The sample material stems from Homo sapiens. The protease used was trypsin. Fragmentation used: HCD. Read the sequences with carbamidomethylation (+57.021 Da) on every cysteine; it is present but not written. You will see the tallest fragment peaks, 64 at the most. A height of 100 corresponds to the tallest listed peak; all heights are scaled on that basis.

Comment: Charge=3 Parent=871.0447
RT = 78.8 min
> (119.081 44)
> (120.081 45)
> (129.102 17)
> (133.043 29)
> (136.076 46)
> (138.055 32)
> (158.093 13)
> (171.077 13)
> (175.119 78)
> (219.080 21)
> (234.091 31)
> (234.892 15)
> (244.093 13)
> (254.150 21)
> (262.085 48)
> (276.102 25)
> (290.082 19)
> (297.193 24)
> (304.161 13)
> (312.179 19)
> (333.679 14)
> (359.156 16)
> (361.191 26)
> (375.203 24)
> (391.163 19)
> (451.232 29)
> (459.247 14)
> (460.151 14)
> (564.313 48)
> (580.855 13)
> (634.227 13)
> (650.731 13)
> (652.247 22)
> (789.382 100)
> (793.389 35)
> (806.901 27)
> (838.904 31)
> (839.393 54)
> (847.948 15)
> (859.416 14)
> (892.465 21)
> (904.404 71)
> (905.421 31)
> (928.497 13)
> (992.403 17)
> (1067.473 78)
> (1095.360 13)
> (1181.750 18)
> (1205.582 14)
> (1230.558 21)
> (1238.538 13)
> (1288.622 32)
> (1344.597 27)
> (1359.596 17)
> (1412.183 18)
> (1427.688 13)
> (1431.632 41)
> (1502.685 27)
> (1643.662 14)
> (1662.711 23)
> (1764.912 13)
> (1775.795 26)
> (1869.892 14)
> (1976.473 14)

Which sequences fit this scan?
TCENFLALCASNYYN(+0.98)GCIFHR
Match probability: 99%

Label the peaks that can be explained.
120.081 imm(F); 133.043 imm(C(cam)); 136.076 imm(Y); 158.093 y1-17; 175.119 y1; 234.091 a2; 244.093 int(EN); 262.085 b2; 290.082 int(CE); 312.179 y2; 375.203 int(NFL); 391.163 int(ENF); 459.247 y3; 634.227 b5-18; 652.247 b5; 789.382 y6; 904.404 y7; 1067.473 y8; 1230.558 y9; 1344.597 y10; 1431.632 y11; 1662.711 y13; 1775.795 y14